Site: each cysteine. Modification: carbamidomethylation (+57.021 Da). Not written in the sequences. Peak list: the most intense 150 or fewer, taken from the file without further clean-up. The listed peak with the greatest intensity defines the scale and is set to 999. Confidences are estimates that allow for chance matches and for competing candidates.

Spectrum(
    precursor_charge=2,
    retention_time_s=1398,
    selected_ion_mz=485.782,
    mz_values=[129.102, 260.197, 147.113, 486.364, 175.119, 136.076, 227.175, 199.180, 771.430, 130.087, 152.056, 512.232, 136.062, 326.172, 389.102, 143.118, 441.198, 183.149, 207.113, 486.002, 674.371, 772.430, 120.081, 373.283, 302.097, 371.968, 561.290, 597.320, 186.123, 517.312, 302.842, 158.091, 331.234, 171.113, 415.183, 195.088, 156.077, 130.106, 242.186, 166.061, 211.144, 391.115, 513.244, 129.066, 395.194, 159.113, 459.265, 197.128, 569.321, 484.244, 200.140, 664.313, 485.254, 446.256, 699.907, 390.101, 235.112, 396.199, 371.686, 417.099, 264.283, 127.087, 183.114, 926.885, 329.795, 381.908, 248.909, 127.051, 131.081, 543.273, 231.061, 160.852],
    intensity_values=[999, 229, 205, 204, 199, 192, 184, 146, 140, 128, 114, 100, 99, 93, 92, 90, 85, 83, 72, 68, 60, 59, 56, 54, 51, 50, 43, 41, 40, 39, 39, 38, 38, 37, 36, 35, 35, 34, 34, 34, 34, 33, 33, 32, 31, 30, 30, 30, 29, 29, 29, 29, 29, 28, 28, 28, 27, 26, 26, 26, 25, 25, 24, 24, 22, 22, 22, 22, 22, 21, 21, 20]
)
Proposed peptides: {"AKPLDDALK": "almost certain, 99%"}
Modified residues: none
Elemental formula: C43H75N11O14
Theoretical neutral mass: 969.5495 Da
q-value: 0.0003
Organism: Proteus mirabilis
Assigned peaks:
129.102  y1-H2O
260.197  y2
147.113  y1
771.430  y7
130.087  y1-NH3
512.232  internal PLDDA
326.172  internal PLD
441.198  internal PLDD
674.371  y6
772.430  y7+i
302.097  internal DDA
561.290  y5
331.234  y3
415.183  internal LDDA
130.106  y1-H2O+i
242.186  y2-H2O
197.128  b4-NH3²⁺
200.140  b2
446.256  y4
183.114  b2-NH3
543.273  y5-H2O

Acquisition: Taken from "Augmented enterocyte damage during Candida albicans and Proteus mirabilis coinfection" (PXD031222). The study covers Candida albicans and Proteus mirabilis HI4320. Sample conditions: strain: HI4320; medium: KBM cell culture medium; treatment: none (unconditioned medium); time: 5 h. Cleavage enzyme: trypsin. MS/MS acquired on Q Exactive HF.